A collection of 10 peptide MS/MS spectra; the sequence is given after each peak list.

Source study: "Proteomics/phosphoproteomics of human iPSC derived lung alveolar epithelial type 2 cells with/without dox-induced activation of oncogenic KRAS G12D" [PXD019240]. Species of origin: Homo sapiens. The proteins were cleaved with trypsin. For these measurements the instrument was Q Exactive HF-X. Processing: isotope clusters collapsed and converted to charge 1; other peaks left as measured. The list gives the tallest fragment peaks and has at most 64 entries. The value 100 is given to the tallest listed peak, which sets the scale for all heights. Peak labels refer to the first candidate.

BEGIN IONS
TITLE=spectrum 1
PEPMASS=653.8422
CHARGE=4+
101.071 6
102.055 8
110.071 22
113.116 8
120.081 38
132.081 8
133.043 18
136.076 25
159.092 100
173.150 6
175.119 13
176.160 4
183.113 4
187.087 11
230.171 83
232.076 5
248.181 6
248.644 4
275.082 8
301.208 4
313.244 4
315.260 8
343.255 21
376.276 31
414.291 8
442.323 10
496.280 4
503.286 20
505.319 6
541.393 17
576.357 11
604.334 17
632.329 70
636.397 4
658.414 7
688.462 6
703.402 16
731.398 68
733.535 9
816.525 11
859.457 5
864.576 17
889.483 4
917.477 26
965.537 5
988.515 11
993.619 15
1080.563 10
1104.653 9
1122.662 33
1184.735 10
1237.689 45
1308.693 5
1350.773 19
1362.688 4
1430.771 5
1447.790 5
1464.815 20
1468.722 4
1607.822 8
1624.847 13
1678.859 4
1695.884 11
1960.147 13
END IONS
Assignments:
y1 +K[TMT6plex]: 376.276
y2 +K[TMT6plex]: 733.535
y3 +M: 864.576
y4 +E: 993.619
y5 +E: 1122.662
y6 +D: 1237.689
y7 +L: 1350.773
y8 +N: 1464.815
y9 +C[Carbamidomethyl]: 1624.847
y10 +A: 1695.884
b1 +[TMT6plex]-I: 343.255
b2 +C[Carbamidomethyl]: 503.286
b3 +E: 632.329
b4 +V: 731.398
b5 +W: 917.477
b6 +A: 988.515
y5-18: 1104.653
y8-17: 1447.790
y9-17: 1607.822
y10-17: 1678.859
a1: 315.260
a3: 604.334
a4: 703.402
a5: 889.483
internal-AC[Carbamidomethyl]: 232.076
internal-C[Carbamidomethyl]N: 275.082
immonium E: 102.055
immonium C(cam): 133.043
immonium W: 159.092
cleaved tag: 230.171
Peptide matches:
1. [TMT6plex]-IC[Carbamidomethyl]EVWAC[Carbamidomethyl]NLDEEMK[TMT6plex]K[TMT6plex] | near certain
Modified residues: a TMT 6/10/11-plex tag on the N-terminus, carbamidomethylation on C2, carbamidomethylation on C7, a TMT 6/10/11-plex tag on K14 and a TMT 6/10/11-plex tag on K15
Cleavages seen: 14 of 14
Observed mass: 2611.340 Da
Residues the ladder does not order: none

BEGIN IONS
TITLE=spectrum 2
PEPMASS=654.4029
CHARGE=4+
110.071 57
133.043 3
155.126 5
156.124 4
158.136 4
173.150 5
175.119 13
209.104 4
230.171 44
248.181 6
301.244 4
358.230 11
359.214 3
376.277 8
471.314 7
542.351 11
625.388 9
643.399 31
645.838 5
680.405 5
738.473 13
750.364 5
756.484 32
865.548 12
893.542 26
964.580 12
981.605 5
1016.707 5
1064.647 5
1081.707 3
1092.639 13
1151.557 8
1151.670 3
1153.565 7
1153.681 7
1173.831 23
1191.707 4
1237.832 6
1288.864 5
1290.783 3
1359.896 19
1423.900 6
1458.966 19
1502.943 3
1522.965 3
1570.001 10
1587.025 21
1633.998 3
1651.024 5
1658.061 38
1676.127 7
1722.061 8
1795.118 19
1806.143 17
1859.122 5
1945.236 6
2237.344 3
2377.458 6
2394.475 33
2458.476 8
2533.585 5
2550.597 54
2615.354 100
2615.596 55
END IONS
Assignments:
y1 +K[TMT6plex]: 376.277
y4 +M[Oxidation]K[TMT6plex]K[TMT6plex]: 1237.832
y6 +AD: 1423.900
y7 +V: 1522.965
y8 +Q: 1651.024
y9 +A: 1722.061
y10 +H: 1859.122
b1 +[TMT6plex]-Q: 358.230
b2 +I: 471.314
b3 +A: 542.351
b4 +T: 643.399
b5 +L: 756.484
b6 +H: 893.542
b7 +A: 964.580
b8 +Q: 1092.639
b9 +V: 1191.707
y4-64: 1173.831
y5-64: 1288.864
y6-64: 1359.896
y7-64: 1458.966
y8-64: 1587.025
y8-17: 1633.998
y9-64: 1658.061
y10-64: 1795.118
b4-18: 625.388
b5-18: 738.473
a6: 865.548
a8: 1064.647
immonium H: 110.071
cleaved tag: 230.171
Peptide matches:
1. [TMT6plex]-QIATLHAQVADM[Oxidation]K[TMT6plex]K[TMT6plex]K[TMT6plex] | near certain
Modified residues: a TMT 6/10/11-plex tag on the N-terminus, oxidation on M12, a TMT 6/10/11-plex tag on K13, a TMT 6/10/11-plex tag on K14 and a TMT 6/10/11-plex tag on K15
Cleavages seen: 11 of 14
Observed mass: 2613.582 Da
Residues the ladder does not order: A10-D11, M12-K14

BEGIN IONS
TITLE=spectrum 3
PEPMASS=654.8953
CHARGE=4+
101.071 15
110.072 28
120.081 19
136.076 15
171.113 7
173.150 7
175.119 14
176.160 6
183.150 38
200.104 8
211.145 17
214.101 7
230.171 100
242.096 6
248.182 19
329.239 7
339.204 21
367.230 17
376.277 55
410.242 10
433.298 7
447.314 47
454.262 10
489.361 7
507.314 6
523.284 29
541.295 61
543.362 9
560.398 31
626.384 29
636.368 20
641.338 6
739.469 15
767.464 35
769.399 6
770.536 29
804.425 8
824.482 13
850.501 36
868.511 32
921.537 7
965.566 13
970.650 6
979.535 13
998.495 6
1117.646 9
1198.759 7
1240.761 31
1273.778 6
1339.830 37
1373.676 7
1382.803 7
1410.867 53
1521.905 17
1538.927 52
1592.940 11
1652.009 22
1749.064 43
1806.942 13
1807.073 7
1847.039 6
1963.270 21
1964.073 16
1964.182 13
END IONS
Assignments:
y1 +K[TMT6plex]: 376.277
y2 +A: 447.314
y3 +I: 560.398
y5 +PI: 770.536
y9: 1240.761
y10 +V: 1339.830
y11 +A: 1410.867
y12 +Q: 1538.927
y13 +L: 1652.009
y14 +P: 1749.064
b1 +[TMT6plex]-H: 367.230
b2 +S: 454.262
b3 +S: 541.295
b5 +LI: 767.464
b6 +T: 868.511
b7 +P: 965.566
b15: 1847.039
y12-17: 1521.905
b3-18: 523.284
b4-18: 636.368
b6-18: 850.501
a5: 739.469
internal-AV: 171.113
internal-PL-28: 183.150
internal-QA: 200.104
internal-PL: 211.145
internal-PLQ: 339.204
internal-PLQA: 410.242
immonium Q: 101.071
immonium H: 110.072
cleaved tag: 230.171
Peptide matches:
1. [TMT6plex]-HSSLITPLQAVAQRDPIIAK[TMT6plex] | near certain
Modified residues: a TMT 6/10/11-plex tag on the N-terminus and a TMT 6/10/11-plex tag on K20
Cleavages seen: 14 of 19
Observed mass: 2615.552 Da
Residues the ladder does not order: A12-D15, P16-I17

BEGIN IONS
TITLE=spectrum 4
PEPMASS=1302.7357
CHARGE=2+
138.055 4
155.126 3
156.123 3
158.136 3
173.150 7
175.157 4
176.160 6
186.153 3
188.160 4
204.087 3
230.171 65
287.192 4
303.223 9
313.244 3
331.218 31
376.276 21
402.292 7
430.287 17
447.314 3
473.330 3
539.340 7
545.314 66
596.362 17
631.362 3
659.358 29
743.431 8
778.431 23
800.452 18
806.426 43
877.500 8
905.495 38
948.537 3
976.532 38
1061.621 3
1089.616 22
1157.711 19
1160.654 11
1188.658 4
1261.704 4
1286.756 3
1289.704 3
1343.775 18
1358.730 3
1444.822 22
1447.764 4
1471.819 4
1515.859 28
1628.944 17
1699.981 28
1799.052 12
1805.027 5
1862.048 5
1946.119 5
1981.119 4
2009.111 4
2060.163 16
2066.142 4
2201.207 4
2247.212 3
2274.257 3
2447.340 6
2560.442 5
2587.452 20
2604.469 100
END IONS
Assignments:
y1 +K[TMT6plex]: 376.276
y2 +Y: 539.340
y3 +G: 596.362
y4 +F: 743.431
y5 +G: 800.452
y6 +K[TMT6plex]: 1157.711
y7 +E: 1286.756
y8 +G: 1343.775
y9 +T: 1444.822
y10 +A: 1515.859
y11 +L: 1628.944
y12 +A: 1699.981
y13 +V: 1799.052
y14 +F: 1946.119
y15 +N: 2060.163
y17 +VD: 2274.257
b1 +[TMT6plex]-T: 331.218
b2 +V: 430.287
b3 +D: 545.314
b4 +N: 659.358
b5 +F: 806.426
b6 +V: 905.495
b7 +A: 976.532
b8 +L: 1089.616
b9 +A: 1160.654
b10 +T: 1261.704
b12 +GE: 1447.764
b13 +K[TMT6plex]: 1805.027
b14 +G: 1862.048
b15 +F: 2009.111
b16 +G: 2066.142
a1: 303.223
a2: 402.292
a4: 631.362
a5: 778.431
a6: 877.500
a7: 948.537
a8: 1061.621
a15: 1981.119
parent: 2604.469
cleaved tag: 230.171
Peptide matches:
1. [TMT6plex]-TVDNFVALATGEK[TMT6plex]GFGYK[TMT6plex] | near certain
Modified residues: a TMT 6/10/11-plex tag on the N-terminus, a TMT 6/10/11-plex tag on K13 and a TMT 6/10/11-plex tag on K18
Cleavages seen: 17 of 17
Observed mass: 2603.457 Da
Residues the ladder does not order: none

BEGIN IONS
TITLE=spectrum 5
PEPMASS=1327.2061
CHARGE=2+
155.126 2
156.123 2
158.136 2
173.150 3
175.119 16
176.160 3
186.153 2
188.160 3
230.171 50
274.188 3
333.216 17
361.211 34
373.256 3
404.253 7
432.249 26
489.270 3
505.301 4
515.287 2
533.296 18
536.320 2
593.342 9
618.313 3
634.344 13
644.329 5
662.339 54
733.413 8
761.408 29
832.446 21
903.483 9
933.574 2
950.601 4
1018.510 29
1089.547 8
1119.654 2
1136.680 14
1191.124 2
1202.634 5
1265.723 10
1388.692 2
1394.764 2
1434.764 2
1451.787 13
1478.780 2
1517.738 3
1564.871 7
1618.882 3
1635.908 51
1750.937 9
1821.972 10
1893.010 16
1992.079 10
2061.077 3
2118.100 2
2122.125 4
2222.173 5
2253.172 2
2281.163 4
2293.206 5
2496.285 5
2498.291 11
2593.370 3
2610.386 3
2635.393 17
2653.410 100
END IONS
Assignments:
y1 +R: 175.119
y2 +V: 274.188
y3 +V: 373.256
y4 +Y: 536.320
y5 +G: 593.342
y6 +K[TMT6plex]: 950.601
y7 +W: 1136.680
y8 +E: 1265.723
y9 +E: 1394.764
y10 +G: 1451.787
y11 +L: 1564.871
y12 +A: 1635.908
y13 +D: 1750.937
y14 +A: 1821.972
y15 +A: 1893.010
y16 +V: 1992.079
y18 +TE: 2222.173
y19 +A: 2293.206
b1 +[TMT6plex]-M: 361.211
b2 +A: 432.249
b3 +T: 533.296
b4 +E: 662.339
b5 +V: 761.408
b6 +A: 832.446
b7 +A: 903.483
b8 +D: 1018.510
b9 +A: 1089.547
b10 +L: 1202.634
b12 +GE: 1388.692
b13 +E: 1517.738
b15 +WK[TMT6plex]: 2061.077
b16 +G: 2118.100
b17 +Y: 2281.163
y6-17: 933.574
y7-17: 1119.654
y10-17: 1434.764
y12-17: 1618.882
b3-18: 515.287
b4-18: 644.329
a1: 333.216
a2: 404.253
a3: 505.301
a4: 634.344
a5: 733.413
a17: 2253.172
parent: 2653.410
cleaved tag: 230.171
Peptide matches:
1. [TMT6plex]-MATEVAADALGEEWK[TMT6plex]GYVVR | near certain
Modified residues: a TMT 6/10/11-plex tag on the N-terminus and a TMT 6/10/11-plex tag on K15
Cleavages seen: 19 of 19
Observed mass: 2652.398 Da
Residues the ladder does not order: none

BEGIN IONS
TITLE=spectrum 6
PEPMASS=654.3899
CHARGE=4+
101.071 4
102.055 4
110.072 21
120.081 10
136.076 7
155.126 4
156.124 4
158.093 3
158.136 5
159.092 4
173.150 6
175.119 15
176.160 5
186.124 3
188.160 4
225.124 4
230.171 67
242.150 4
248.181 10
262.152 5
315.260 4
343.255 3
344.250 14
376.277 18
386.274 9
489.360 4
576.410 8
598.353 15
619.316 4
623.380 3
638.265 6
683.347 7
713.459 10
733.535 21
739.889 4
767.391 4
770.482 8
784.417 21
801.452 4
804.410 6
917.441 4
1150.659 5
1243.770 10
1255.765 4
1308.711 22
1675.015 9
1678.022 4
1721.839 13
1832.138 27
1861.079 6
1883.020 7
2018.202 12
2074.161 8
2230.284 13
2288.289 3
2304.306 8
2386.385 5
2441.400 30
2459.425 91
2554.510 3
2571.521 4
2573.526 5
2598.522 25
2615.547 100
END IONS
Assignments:
y1 +K[TMT6plex]: 376.277
y2 +K[TMT6plex]: 733.535
b1 +[TMT6plex]-R: 386.274
b3 +PD: 598.353
b5 +AD: 784.417
b5-17: 767.391
immonium F: 120.081
immonium Y: 136.076
cleaved tag: 230.171
Peptide matches:
1. [TMT6plex]-RPDADLK[TMT6plex]TYFTDK[TMT6plex]K[TMT6plex] | very likely
Modified residues: a TMT 6/10/11-plex tag on the N-terminus, a TMT 6/10/11-plex tag on K7, a TMT 6/10/11-plex tag on K13 and a TMT 6/10/11-plex tag on K14
Cleavages seen: 5 of 13
Observed mass: 2613.530 Da
Residues the ladder does not order: P2-D3, A4-D5, L6-D12

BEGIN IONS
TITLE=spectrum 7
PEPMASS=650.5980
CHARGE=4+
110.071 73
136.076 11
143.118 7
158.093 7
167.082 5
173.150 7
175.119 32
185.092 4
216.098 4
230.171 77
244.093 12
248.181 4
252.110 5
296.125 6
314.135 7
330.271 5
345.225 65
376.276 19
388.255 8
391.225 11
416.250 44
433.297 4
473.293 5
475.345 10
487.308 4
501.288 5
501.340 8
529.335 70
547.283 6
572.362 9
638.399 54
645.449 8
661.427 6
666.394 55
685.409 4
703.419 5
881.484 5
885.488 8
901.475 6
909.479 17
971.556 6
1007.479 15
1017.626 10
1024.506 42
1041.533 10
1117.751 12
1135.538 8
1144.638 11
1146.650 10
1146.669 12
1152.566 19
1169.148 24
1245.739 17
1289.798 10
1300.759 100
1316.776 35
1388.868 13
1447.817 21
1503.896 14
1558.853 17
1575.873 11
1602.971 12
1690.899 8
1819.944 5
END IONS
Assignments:
y1 +R: 175.119
y3 +GI: 345.225
y5 +SD: 547.283
y7 +K[TMT6plex]L: 1017.626
y8 +E: 1146.669
y9 +V: 1245.739
y10 +A: 1316.776
y11 +M: 1447.817
y12 +Q: 1575.873
y13 +D: 1690.899
y14 +E: 1819.944
b1 +[TMT6plex]-W: 416.250
b2 +L: 529.335
b3 +H: 666.394
b5 +NE: 909.479
b6 +D: 1024.506
b7 +Q: 1152.566
y1-17: 158.093
y12-17: 1558.853
y14-18(2+): 901.475
b6-17: 1007.479
b7-17: 1135.538
a1: 388.255
a2: 501.340
a3: 638.399
a5: 881.484
internal-NE-28: 216.098
internal-NE: 244.093
internal-HN: 252.110
internal-EK[TMT6plex]: 487.308
immonium H: 110.071
cleaved tag: 230.171
Peptide matches:
1. [TMT6plex]-WLHNEDQMAVEK[TMT6plex]LSDGIR | near certain
Modified residues: a TMT 6/10/11-plex tag on the N-terminus and a TMT 6/10/11-plex tag on K12
Cleavages seen: 14 of 17
Observed mass: 2598.363 Da
Residues the ladder does not order: K12-L13, S14-D15, G16-I17

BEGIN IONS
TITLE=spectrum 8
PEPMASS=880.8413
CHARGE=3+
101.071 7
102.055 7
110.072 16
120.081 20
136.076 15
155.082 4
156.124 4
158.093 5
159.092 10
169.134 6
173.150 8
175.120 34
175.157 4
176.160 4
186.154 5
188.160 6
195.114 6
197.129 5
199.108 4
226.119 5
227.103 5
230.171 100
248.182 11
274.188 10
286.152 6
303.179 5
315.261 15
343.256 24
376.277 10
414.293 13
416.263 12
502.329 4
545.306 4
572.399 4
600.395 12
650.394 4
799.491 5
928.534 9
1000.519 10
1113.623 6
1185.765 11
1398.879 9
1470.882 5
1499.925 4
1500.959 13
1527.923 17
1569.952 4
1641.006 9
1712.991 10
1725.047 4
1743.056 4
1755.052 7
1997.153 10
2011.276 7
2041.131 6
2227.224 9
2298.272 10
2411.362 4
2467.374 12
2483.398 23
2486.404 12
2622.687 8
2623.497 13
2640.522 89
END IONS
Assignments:
y1 +R: 175.120
y2 +Q: 303.179
y3 +I: 416.263
y4 +E: 545.306
y8: 1000.519
y12: 1712.991
y15 +AQE: 2041.131
y17 +SV: 2227.224
y18 +A: 2298.272
b1 +[TMT6plex]-L: 343.256
b2 +A: 414.293
b4 +SV: 600.395
b6 +AQ: 799.491
b7 +E: 928.534
b9 +LK[TMT6plex]: 1398.879
b10 +E: 1527.923
b11 +I: 1641.006
b12 +N: 1755.052
b14 +QN: 1997.153
y1-17: 158.093
y2-17: 286.152
a1: 315.261
a4: 572.399
a10: 1499.925
parent: 2640.522
immonium Q: 101.071
immonium E: 102.055
cleaved tag: 230.171
Peptide matches:
1. [TMT6plex]-LASVAQELK[TMT6plex]EINQNVEIQR | near certain
Modified residues: a TMT 6/10/11-plex tag on the N-terminus and a TMT 6/10/11-plex tag on K9
Cleavages seen: 14 of 18
Observed mass: 2639.502 Da
Residues the ladder does not order: S3-V4, A5-Q6, L8-K9, Q13-N14

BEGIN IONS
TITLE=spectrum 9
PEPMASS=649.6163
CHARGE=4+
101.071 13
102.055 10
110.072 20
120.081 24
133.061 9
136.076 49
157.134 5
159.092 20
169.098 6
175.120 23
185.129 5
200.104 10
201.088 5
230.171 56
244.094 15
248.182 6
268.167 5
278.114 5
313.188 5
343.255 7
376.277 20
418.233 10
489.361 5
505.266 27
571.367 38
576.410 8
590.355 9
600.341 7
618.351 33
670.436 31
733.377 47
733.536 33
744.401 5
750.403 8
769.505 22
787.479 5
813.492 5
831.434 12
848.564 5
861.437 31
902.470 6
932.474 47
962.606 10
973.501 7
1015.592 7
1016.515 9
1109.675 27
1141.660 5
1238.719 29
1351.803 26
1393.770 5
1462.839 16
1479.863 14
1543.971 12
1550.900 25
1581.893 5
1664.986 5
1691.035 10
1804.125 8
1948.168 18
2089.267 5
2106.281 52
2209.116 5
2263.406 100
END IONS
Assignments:
y1 +K[TMT6plex]: 376.277
y2 +K[TMT6plex]: 733.536
y3 +D: 848.564
y4 +N: 962.606
y5 +F: 1109.675
y6 +E: 1238.719
y7 +L: 1351.803
y8 +Q: 1479.863
y9 +A: 1550.900
b2 +[TMT6plex]-GM: 418.233
b3 +S: 505.266
b4 +I: 618.351
b5 +D: 733.377
b6 +Q: 861.437
b7 +A: 932.474
y8-17: 1462.839
b4-18: 600.341
a4: 590.355
internal-QAL: 313.188
immonium Q: 101.071
immonium E: 102.055
immonium F: 120.081
cleaved tag: 230.171
Peptide matches:
1. [TMT6plex]-GMSIDQALAQLEFNDK[TMT6plex]K[TMT6plex] | near certain
Modified residues: a TMT 6/10/11-plex tag on the N-terminus, a TMT 6/10/11-plex tag on K16 and a TMT 6/10/11-plex tag on K17
Cleavages seen: 15 of 16
Observed mass: 2594.436 Da
Residues the ladder does not order: G1-M2

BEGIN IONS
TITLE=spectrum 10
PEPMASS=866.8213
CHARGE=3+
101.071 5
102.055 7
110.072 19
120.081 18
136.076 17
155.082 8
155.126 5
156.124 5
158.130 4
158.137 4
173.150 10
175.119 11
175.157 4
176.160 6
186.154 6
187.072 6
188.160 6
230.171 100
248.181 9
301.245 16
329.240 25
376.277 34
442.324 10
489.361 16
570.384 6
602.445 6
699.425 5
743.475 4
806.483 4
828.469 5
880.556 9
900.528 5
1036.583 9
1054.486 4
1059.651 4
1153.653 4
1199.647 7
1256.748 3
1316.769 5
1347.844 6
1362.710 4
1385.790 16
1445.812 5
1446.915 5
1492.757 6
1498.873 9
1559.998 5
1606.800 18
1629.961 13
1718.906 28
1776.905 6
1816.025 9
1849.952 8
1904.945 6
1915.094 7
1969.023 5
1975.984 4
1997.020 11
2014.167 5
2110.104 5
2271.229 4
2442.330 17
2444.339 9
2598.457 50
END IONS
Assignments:
y1 +K[TMT6plex]: 376.277
y2 +I: 489.361
y3 +I: 602.445
y5 +MF: 880.556
y8 +GTD: 1153.653
b1 +[TMT6plex]-V: 329.240
b2 +L: 442.324
b3 +Q: 570.384
b4 +E: 699.425
b5 +E: 828.469
b7 +MK[TMT6plex]: 1316.769
b8 +E: 1445.812
b11 +GTD: 1718.906
b12 +M: 1849.952
b13 +F: 1997.020
b14 +I: 2110.104
a1: 301.245
a13: 1969.023
parent: 2598.457
immonium Q: 101.071
immonium E: 102.055
immonium F: 120.081
cleaved tag: 230.171
Peptide matches:
1. [TMT6plex]-VLQEEMK[TMT6plex]EGTDMFIIK[TMT6plex] | near certain
Modified residues: a TMT 6/10/11-plex tag on the N-terminus, a TMT 6/10/11-plex tag on K7 and a TMT 6/10/11-plex tag on K16
Cleavages seen: 12 of 15
Observed mass: 2597.442 Da
Residues the ladder does not order: M6-K7, G9-D11